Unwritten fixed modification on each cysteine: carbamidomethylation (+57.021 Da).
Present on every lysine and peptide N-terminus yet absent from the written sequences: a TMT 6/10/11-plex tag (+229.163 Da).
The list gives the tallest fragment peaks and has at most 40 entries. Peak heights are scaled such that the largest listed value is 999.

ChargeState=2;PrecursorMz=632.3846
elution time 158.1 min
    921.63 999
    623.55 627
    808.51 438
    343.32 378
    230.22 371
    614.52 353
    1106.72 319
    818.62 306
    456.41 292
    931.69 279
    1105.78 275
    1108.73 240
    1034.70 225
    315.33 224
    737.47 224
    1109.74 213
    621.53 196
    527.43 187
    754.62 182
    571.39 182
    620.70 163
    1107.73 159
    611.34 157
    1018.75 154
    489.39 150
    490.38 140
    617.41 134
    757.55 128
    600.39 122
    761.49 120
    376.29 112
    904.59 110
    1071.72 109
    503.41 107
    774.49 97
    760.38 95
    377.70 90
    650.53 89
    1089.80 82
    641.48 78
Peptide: ILASFGLSAR, 99%
Modified residues: only the fixed ones
Elemental formula: C55[13C]4H99N14[15N]O15
Precursor mass error: -0.2 ppm
Explained intensity: 57%
Peaks accounted for:
    921.63 999 [y9]
    623.55 627 [prec-18(2+)]
    808.51 438 [y8]
    343.32 378 [b1]
    230.22 371 [?]
    614.52 353 [b4]
    1106.72 319 [?]
    818.62 306 [b6]
    456.41 292 [b2]
    931.69 279 [b7]
    1105.78 275 [?]
    1108.73 240 [?]
    1034.70 225 [?]
    315.33 224 [a1]
    737.47 224 [y7]
    1109.74 213 [?]
    621.53 196 [?]
    527.43 187 [b3]
    754.62 182 [?]
    571.39 182 [?]
    620.70 163 [?]
    1107.73 159 [?]
    611.34 157 [?]
    1018.75 154 [b8]
    489.39 150 [?]
    490.38 140 [?]
    617.41 134 [?]
    757.55 128 [?]
    600.39 122 [?]
    761.49 120 [b5]
    376.29 112 [?]
    904.59 110 [y9-17]
    1071.72 109 [b9-18]
    503.41 107 [y5]
    774.49 97 [?]
    760.38 95 [?]
    377.70 90 [?]
    650.53 89 [y6]
    1089.80 82 [b9]
    641.48 78 [?]

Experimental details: The sample is from Homo sapiens. The sample: run type: fraction series; strain: Jurkat; material: cells; health: T-cell acute lymphoblastic leukemia cell line; time: 4 hours; tmt channels: vehicle (DMSO) x3, ALV1 1 µM, ALV2 1 µM; fraction: 20. Proteins were subjected to digestion with trypsin. Tandem mass spectra were obtained on Orbitrap Fusion Lumos by means of CID fragmentation. MS2 resolution: low (0.5 m/z tolerance).